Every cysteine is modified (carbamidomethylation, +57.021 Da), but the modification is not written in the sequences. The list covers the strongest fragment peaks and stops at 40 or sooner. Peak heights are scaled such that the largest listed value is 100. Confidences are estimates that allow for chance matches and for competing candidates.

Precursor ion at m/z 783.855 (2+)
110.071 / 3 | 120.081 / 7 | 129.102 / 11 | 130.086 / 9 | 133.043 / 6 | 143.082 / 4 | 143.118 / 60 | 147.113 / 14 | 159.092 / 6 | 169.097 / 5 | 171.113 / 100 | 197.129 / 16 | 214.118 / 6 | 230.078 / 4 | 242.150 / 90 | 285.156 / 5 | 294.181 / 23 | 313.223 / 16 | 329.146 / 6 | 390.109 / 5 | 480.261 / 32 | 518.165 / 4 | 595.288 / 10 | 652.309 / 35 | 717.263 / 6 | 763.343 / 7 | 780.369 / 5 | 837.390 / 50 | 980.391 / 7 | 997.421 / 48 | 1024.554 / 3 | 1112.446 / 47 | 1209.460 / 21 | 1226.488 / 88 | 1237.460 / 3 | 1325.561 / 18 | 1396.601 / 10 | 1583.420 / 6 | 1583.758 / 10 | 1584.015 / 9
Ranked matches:
1. VAAVNDCGQGDWFK (99%)
Modified residues: only the fixed ones; Calculated monoisotopic mass: 1565.6933 Da; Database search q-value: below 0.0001
Labelled peaks: 120.081 -> imm. F, 129.102 -> y1-H2O+, 130.086 -> y1-NH3+, 133.043 -> imm. C(cam), 143.082 -> AA internal, 143.118 -> a2+, 147.113 -> y1+, 159.092 -> imm. W, 171.113 -> b2+, 214.118 -> VN internal, 230.078 -> ND internal, 242.150 -> b3+, 285.156 -> AVN internal, 294.181 -> y2+, 329.146 -> VND internal, 390.109 -> NDC internal, 480.261 -> y3+, 595.288 -> y4+, 652.309 -> y5+, 763.343 -> y6-NH3+, 780.369 -> y6+, 837.390 -> y7+, 980.391 -> y8-NH3+, 997.421 -> y8+, 1112.446 -> y9+, 1209.460 -> y10-NH3+, 1226.488 -> y10+, 1325.561 -> y11+, 1396.601 -> y12+

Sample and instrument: The analysed material came from Schistosoma mansoni. Protease used: trypsin.